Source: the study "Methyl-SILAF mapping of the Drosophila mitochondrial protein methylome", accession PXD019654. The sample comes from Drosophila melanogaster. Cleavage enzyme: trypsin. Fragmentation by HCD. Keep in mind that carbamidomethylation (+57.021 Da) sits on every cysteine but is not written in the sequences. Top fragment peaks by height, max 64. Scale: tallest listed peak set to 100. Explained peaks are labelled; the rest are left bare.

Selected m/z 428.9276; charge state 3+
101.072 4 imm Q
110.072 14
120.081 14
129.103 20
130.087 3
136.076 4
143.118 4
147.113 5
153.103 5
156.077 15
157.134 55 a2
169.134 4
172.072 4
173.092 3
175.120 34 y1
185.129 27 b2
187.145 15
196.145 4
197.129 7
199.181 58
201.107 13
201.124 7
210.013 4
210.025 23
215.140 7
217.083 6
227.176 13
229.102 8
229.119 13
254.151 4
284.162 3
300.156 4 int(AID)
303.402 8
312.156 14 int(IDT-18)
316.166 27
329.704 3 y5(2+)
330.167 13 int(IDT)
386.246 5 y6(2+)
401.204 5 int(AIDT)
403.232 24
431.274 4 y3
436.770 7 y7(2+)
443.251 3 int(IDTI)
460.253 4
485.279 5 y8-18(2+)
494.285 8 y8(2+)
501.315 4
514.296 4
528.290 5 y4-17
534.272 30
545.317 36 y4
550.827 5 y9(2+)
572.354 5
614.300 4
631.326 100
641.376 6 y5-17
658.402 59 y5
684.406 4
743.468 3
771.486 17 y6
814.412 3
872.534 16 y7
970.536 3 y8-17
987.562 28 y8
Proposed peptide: LAIDTIINQKR (0.99)
Error: +3.8 ppm | Matched intensity: 42% | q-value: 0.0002